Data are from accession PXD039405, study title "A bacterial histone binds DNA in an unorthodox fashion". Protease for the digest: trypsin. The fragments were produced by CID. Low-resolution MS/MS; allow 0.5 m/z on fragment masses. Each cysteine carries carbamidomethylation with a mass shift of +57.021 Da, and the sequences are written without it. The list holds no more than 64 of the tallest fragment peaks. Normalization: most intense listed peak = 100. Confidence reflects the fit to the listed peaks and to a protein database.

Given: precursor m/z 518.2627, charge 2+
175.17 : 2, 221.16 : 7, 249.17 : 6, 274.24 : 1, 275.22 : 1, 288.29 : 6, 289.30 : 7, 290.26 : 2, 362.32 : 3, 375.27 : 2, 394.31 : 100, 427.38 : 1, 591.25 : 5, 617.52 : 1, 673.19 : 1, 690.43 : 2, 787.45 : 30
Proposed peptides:
1. TFPVEAPM(ox)K | 90%
Modifications: oxidation on M8 | Calculated mass: 1034.5107 Da | Error: +0.2 ppm | Explained intensity: 83% | Backbone bonds with an ion: 2 of 8 | Protein: CBS domain-containing protein (Bd3203, Q6MIF6) | Species: Bdellovibrio bacteriovorus | Precursor neutral mass: 1034.511 Da
Peak identities: 591.25 y5, 787.45 y7 +PV, 394.31 y7++, 249.17 b2 +TF, 221.16 a2